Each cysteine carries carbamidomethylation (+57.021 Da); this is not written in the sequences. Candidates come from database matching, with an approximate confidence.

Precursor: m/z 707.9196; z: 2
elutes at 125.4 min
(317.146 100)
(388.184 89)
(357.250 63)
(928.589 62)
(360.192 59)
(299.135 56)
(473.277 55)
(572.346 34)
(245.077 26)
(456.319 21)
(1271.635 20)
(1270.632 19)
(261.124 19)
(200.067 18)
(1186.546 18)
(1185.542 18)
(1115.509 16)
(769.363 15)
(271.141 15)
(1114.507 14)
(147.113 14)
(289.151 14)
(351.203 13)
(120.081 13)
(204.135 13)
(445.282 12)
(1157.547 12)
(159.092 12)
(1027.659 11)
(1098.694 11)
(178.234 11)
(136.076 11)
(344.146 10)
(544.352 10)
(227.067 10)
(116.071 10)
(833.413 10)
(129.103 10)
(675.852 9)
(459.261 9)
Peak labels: y1 at 147.113, y3 at 357.250, y4 at 456.319, y8 at 928.589, y9 at 1027.659, y10 at 1098.694, b3 at 317.146, b4 at 388.184, y1-H2O at 129.103, b2-H2O at 200.067, b3-H2O at 299.135, a3 at 289.151, PY internal at 261.124, VPY internal at 360.192, VPYV internal at 459.261, PYVI internal at 473.277, PYVIV internal at 572.346, imm Y at 136.076
Top candidate: [Carbamyl]-SSVAVPYVIVPLK
Posterior probability: 90%
Competing matches: none close
Modified residues: carbamylation on the N-terminus
Chemical formula: C67H111N15O18
Calculated monoisotopic mass: 1413.8232 Da
Share of listed intensity explained: 68%
Backbone bonds with an ion: 6 of 12
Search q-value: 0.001
Precursor neutral mass: 1413.825 Da
Order not shown by the fragments: S1-V3, P6-I9, P11-L12

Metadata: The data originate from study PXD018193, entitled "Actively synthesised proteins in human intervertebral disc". The sample was prepared from Homo sapiens. Peptides were produced with trypsin as the protease. Fragmentation by HCD; spectra measured on Orbitrap Fusion Lumos.